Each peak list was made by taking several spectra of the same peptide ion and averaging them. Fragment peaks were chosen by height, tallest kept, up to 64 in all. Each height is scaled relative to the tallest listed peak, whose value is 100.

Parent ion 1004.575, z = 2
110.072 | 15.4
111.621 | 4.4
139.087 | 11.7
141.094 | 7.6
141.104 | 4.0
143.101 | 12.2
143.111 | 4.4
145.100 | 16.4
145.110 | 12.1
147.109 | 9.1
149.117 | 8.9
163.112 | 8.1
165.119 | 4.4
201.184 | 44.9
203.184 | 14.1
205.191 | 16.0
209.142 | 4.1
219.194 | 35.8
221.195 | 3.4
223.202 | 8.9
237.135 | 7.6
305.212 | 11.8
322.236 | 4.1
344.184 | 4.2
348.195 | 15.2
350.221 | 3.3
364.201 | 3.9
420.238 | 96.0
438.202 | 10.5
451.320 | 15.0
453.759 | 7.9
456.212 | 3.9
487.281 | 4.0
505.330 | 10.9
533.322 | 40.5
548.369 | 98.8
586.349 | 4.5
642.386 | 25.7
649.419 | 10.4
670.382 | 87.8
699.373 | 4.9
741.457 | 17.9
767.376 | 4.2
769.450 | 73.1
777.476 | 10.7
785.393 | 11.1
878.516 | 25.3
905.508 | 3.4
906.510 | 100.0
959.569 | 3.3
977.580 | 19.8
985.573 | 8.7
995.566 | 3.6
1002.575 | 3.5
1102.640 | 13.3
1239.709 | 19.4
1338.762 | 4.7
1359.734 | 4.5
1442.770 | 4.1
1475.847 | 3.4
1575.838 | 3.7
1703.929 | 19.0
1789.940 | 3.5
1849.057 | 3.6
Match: (+304.21)-DIHVHVPEGATPK(+304.21), 99%
PTMs: an iTRAQ 8-plex tag on the N-terminus and an iTRAQ 8-plex tag on K13
Elemental formula: C76[13C]14H146N24[15N]2O25
Calculated monoisotopic mass: 2007.1363 Da
Bond coverage: 10 of 12
Protein: Lon protease (lon, P0A9M0)
Organism: Escherichia coli
Residues the ladder does not order: V6-P7, G9-A10
Matched peaks:
110.072 | 15.4 "imm. H"
111.621 | 4.4 "?"
139.087 | 11.7 "?"
141.094 | 7.6 "?"
141.104 | 4.0 "?"
143.101 | 12.2 "?"
143.111 | 4.4 "?"
145.100 | 16.4 "?"
145.110 | 12.1 "?"
147.109 | 9.1 "?"
149.117 | 8.9 "?"
163.112 | 8.1 "?"
165.119 | 4.4 "?"
201.184 | 44.9 "?"
203.184 | 14.1 "?"
205.191 | 16.0 "?"
209.142 | 4.1 "internal HV-28"
219.194 | 35.8 "?"
221.195 | 3.4 "?"
223.202 | 8.9 "?"
237.135 | 7.6 "internal HV"
305.212 | 11.8 "intact tag"
322.236 | 4.1 "?"
344.184 | 4.2 "?"
348.195 | 15.2 "?"
350.221 | 3.3 "internal IHV"
364.201 | 3.9 "?"
420.238 | 96.0 "b1"
438.202 | 10.5 "?"
451.320 | 15.0 "y1"
453.759 | 7.9 "y6^2"
456.212 | 3.9 "internal PEGAT"
487.281 | 4.0 "internal IHVH"
505.330 | 10.9 "a2"
533.322 | 40.5 "b2"
548.369 | 98.8 "y2"
586.349 | 4.5 "?"
642.386 | 25.7 "a3"
649.419 | 10.4 "y3"
670.382 | 87.8 "b3"
699.373 | 4.9 "?"
741.457 | 17.9 "a4"
767.376 | 4.2 "?"
769.450 | 73.1 "b4"
777.476 | 10.7 "y5"
785.393 | 11.1 "?"
878.516 | 25.3 "a5"
905.508 | 3.4 "?"
906.510 | 100.0 "b5"
959.569 | 3.3 "?"
977.580 | 19.8 "?"
985.573 | 8.7 "y7-18"
995.566 | 3.6 "precursor-18^2"
1002.575 | 3.5 "?"
1102.640 | 13.3 "b7"
1239.709 | 19.4 "y9"
1338.762 | 4.7 "y10"
1359.734 | 4.5 "b10"
1442.770 | 4.1 "b11-18"
1475.847 | 3.4 "y11"
1575.838 | 3.7 "?"
1703.929 | 19.0 "?"
1789.940 | 3.5 "?"
1849.057 | 3.6 "?"

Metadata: Sample: Escherichia coli. MS/MS fragmentation: HCD.